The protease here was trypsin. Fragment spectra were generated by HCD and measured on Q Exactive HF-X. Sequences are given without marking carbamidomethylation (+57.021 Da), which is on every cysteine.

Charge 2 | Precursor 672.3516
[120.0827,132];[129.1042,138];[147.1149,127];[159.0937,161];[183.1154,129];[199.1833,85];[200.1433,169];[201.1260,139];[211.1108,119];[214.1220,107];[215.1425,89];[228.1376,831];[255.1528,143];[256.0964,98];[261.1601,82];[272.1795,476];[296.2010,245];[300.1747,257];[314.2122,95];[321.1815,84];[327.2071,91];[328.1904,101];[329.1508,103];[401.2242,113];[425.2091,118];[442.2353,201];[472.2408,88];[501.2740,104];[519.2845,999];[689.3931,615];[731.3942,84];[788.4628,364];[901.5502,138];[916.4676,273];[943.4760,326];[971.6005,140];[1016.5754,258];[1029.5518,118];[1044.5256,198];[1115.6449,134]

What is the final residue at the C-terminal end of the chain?
That is lysine (K).

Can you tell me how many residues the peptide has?
Residue count: 11.

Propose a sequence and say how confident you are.
1) WLTPDGNWINK, 0.99

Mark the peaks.
y1 (147.1149), y2 (261.1601), y6 (731.3942), y8 (943.4760), y8²⁺ (472.2408), y9 (1044.5256), b2 (300.1747), b3 (401.2242), y1-H2O (129.1042), a2 (272.1795), W immonium (159.0937)
Likely also present: LNVDLVGIPTSSK (2+, m/z 671.89): b2 (228.1376), y3 (321.1815), b3 (327.2071), b4 (442.2353), y5 (519.2845), y7 (689.3931), y8 (788.4628), y9 (901.5502), y10 (1016.5754), y11 (1115.6449)